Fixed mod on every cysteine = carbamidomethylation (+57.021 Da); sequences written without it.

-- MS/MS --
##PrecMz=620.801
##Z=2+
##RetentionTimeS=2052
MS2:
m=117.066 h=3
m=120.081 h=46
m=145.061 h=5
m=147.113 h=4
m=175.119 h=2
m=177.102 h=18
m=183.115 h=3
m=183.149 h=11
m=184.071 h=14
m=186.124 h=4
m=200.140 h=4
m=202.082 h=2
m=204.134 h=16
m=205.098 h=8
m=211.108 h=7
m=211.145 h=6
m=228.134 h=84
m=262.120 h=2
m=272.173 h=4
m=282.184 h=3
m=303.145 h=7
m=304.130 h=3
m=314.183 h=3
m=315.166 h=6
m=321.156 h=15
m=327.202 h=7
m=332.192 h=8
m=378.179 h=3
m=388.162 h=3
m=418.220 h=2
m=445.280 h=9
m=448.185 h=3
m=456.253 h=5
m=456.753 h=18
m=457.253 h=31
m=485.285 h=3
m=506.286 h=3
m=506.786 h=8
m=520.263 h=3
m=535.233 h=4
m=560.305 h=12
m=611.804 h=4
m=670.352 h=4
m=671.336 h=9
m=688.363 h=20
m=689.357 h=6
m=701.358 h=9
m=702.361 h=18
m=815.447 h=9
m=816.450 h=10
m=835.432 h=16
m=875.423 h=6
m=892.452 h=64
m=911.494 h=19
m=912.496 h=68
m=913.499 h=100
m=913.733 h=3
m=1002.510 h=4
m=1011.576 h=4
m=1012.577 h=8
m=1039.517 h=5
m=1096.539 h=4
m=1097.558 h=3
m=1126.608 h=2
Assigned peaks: 147.11 is y1 +K | 204.13 is y2 +G | 332.19 is y3 +Q | 445.28 is y4 +L | 560.31 is y5 +D | 688.36 is y6 +Q | 835.43 is y7 +F | 418.22 is y7++ | 892.45 is y8 +G | 1039.52 is y9 +F | 520.26 is y9++ | 1096.54 is y10 +G | 145.06 is b2 +GS | 202.08 is b3 +G | 186.12 is y2-H2O | 314.18 is y3-H2O | 315.17 is y3-NH3 | 670.35 is y6-H2O | 671.34 is y6-NH3 | 875.42 is y8-NH3 | 184.07 is b3-H2O | 388.16 is b5-H2O | 535.23 is b6-H2O | 117.07 is a2 | 611.80 is precursor-H2O++ | 262.12 is int GFG | 448.19 is int GFQD | 120.08 is imm(F)
Likeliest peptide: GSGFGFQDLQGK, probability 0.99
Mods: none; Molecular formula: C55H81N15O18; Matched intensity: 35%; Cleavages seen: 10 of 11; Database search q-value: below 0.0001; Neutral mass: 1239.587 Da
Probably co-isolated: LNVPISEVNPR [z=2] - 175.12 is y1 | 228.13 is b2 | 272.17 is y2 | 327.20 is b3 | 485.29 is y4 | 701.36 is y6 | 911.49 is y8

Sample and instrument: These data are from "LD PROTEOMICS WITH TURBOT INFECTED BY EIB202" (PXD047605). This sample is of Scophthalmus maximus origin. Recorded for this sample: material: liver lipid droplets; time: 48 hours post-injection; treatment: PBS injection (control). Enzyme used for proteolysis: trypsin. Measured on Q Exactive HF (HCD).